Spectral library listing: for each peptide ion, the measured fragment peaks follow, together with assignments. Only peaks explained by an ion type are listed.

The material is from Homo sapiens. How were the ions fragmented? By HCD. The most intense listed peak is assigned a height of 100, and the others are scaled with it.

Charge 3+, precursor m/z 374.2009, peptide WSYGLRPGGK
(129.102,39) y1-H2O, (130.086,19) y1-NH3, (136.076,56) imm Y, (147.113,15) y1, (159.092,100) imm W, (327.213,17) internal GLR, (342.711,47) y7++, (358.208,38) y4, (368.526,54) p-NH3+++, (424.242,40) y8++
(467.759,65) y9++, (514.309,19) y5, (627.393,14) y6, (684.414,100) y7
Chance of being right: 99%

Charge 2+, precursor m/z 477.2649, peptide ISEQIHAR
(110.072,4) imm H, (173.130,20) a2, (175.120,30) y1, (183.114,5) b2-H2O, (189.089,5) internal SE-CO, (201.125,17) b2, (217.083,8) internal SE, (246.158,22) y2, (304.173,7) y5-NH3++, (312.156,5) b3-H2O
(345.143,9) internal SEQ, (366.188,6) y3-NH3, (368.201,8) y6-H2O++, (383.219,50) y3, (411.719,4) y7-H2O++, (420.724,44) y7++, (496.304,45) y4, (607.338,4) y5-NH3, (624.367,46) y5, (753.406,53) y6
(840.440,100) y7
Chance of being right: 99%

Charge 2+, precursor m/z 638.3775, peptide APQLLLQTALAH
(110.072,23) imm H, (141.103,31) a2, (156.077,100) y1, (169.098,22) b2, (226.119,63) internal PQ, (227.114,53) y2, (242.151,14) internal QL, (279.146,12) b3-H2O, (297.157,42) b3, (339.204,51) internal PQL
(340.200,30) y3, (355.235,11) internal QLL, (382.246,25) a4, (410.241,63) b4, (452.289,25) internal PQLL, (495.331,26) a5, (512.285,39) y5, (523.327,34) b5, (545.328,19) y10-H2O++, (565.373,12) internal PQLLL
(594.347,13) y11-NH3++, (602.859,44) y11++, (623.315,29) y6-NH3, (636.408,14) b6, (693.436,12) internal PQLLLQ, (753.427,89) y7, (866.512,70) y8, (979.598,59) y9, (1090.635,20) y10-NH3, (1107.657,22) y10
Chance of being right: 99%